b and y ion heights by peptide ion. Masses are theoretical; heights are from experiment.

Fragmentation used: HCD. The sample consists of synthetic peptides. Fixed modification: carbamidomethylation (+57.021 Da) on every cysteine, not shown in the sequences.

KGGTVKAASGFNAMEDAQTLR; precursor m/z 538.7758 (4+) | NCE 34
peak 175.119 88 = y1
peak 186.124 4 = b2
peak 288.203 30 = y2
peak 344.193 8 = b4
peak 389.251 53 = y3
peak 429.246 14 = b10++
peak 443.261 23 = b5
peak 502.780 29 = b11++
peak 517.309 51 = y4
peak 559.801 66 = b12++
peak 571.356 10 = b6
peak 588.346 66 = y5
peak 595.320 71 = b13++
peak 637.319 10 = y18+++
peak 703.373 93 = y6
peak 713.430 14 = b8
peak 782.875 10 = b16++
peak 832.416 100 = y7
peak 963.456 18 = y8

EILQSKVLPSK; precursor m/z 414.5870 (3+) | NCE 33
peak 147.113 26 = y1
peak 166.102 4 = y3++
peak 234.145 31 = y2
peak 243.134 2 = b2
peak 331.198 100 = y3
peak 336.226 3 = y6++
peak 379.742 8 = y7++
peak 443.771 8 = y8++
peak 444.282 31 = y4
peak 500.314 19 = y9++
peak 543.350 16 = y5
peak 671.445 5 = y6
peak 758.477 22 = y7
peak 886.536 3 = y8

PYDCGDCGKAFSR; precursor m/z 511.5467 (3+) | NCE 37
peak 175.119 26 = y1
peak 261.123 10 = b2
peak 262.151 21 = y2
peak 304.679 3 = y5++
peak 333.190 3 = y6++
peak 376.150 15 = b3
peak 409.219 37 = y3
peak 413.205 36 = y7++
peak 470.719 8 = y8++
peak 480.257 100 = y4
peak 499.230 25 = y9++
peak 536.181 4 = b4
peak 579.245 73 = y10++
peak 593.202 4 = b5
peak 608.352 21 = y5
peak 636.758 47 = y11++
peak 665.373 53 = y6
peak 708.229 8 = b6
peak 718.290 23 = y12++
peak 825.404 49 = y7
peak 940.431 20 = y8
peak 997.452 55 = y9
peak 1157.483 16 = y10
peak 1272.510 8 = y11

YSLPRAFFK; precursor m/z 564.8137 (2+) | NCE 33
peak 147.113 48 = y1
peak 251.103 30 = b2
peak 294.181 13 = y2
peak 383.224 13 = y6++
peak 439.766 21 = y7++
peak 483.282 10 = y8++
peak 617.341 4 = b5
peak 765.441 100 = y6
peak 835.446 35 = b7
peak 878.525 33 = y7
peak 965.557 52 = y8
peak 982.515 26 = b8

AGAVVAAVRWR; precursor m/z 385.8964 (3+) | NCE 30
peak 129.066 23 = b2
peak 175.119 15 = y1
peak 200.103 12 = b3
peak 299.171 3 = b4
peak 344.206 3 = y5++
peak 361.198 5 = y2
peak 379.725 30 = y6++
peak 398.240 2 = b5
peak 429.259 100 = y7++
peak 478.793 63 = y8++
peak 514.312 49 = y9++
peak 517.299 1 = y3
peak 542.822 100 = y10++
peak 616.368 2 = y4
peak 687.405 4 = y5
peak 758.442 9 = y6
peak 857.510 4 = y7

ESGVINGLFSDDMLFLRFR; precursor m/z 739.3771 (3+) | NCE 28
peak 175.119 2 = y1
peak 217.082 2 = b2
peak 274.103 8 = b3
peak 373.172 12 = b4
peak 486.256 2 = b5
peak 491.786 7 = y7++
peak 549.300 8 = y8++
peak 650.329 8 = y10++
peak 723.864 25 = y11++
peak 780.406 10 = y12++
peak 808.916 56 = y13++
peak 865.938 100 = y14++
peak 922.480 78 = y15++
peak 972.014 3 = y16++
peak 1000.525 15 = y17++

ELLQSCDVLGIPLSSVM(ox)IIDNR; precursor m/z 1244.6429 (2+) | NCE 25
peak 175.119 2 = y1
peak 243.134 1 = b2
peak 289.162 5 = y2
peak 404.189 7 = y3
peak 484.277 2 = b4
peak 517.273 5 = y4
peak 571.309 1 = b5
peak 630.357 2 = y5
peak 777.392 4 = y6
peak 846.366 2 = b7
peak 876.461 1 = y7
peak 945.435 10 = b8
peak 963.493 3 = y8
peak 1050.525 6 = y9
peak 1058.519 9 = b9
peak 1067.038 2 = y19++
peak 1115.540 12 = b10
peak 1123.580 2 = y20++
peak 1163.609 1 = y10
peak 1228.624 27 = b11
peak 1260.662 100 = y11
peak 1373.746 5 = y12
peak 1430.767 20 = y13
peak 1438.761 1 = b13
peak 1543.851 9 = y14
peak 1642.920 1 = y15
peak 1757.947 1 = y16

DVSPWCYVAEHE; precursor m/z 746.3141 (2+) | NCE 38
peak 148.060 4 = y1
peak 215.103 46 = b2
peak 285.119 100 = y2
peak 302.135 9 = b3
peak 399.187 2 = b4
peak 414.162 21 = y3
peak 485.199 43 = y4
peak 584.267 22 = y5
peak 585.267 4 = b5
peak 595.750 8 = y9++
peak 747.331 21 = y6
peak 907.361 32 = y7
peak 908.361 8 = b7
peak 1093.441 16 = y8
peak 1190.494 6 = y9
peak 1277.526 1 = y10

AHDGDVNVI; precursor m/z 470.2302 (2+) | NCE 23
peak 132.102 22 = y1
peak 209.103 2 = b2
peak 231.170 9 = y2
peak 298.127 3 = b6++
peak 355.149 17 = b7++
peak 404.683 9 = b8++
peak 496.179 6 = b5
peak 595.247 12 = b6
peak 709.290 100 = b7
peak 808.358 38 = b8

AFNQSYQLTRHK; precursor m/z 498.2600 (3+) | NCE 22
peak 219.113 11 = b2
peak 473.267 2 = y7++
peak 516.783 9 = y8++
peak 580.812 11 = y9++
peak 637.834 100 = y10++
peak 711.368 10 = y11++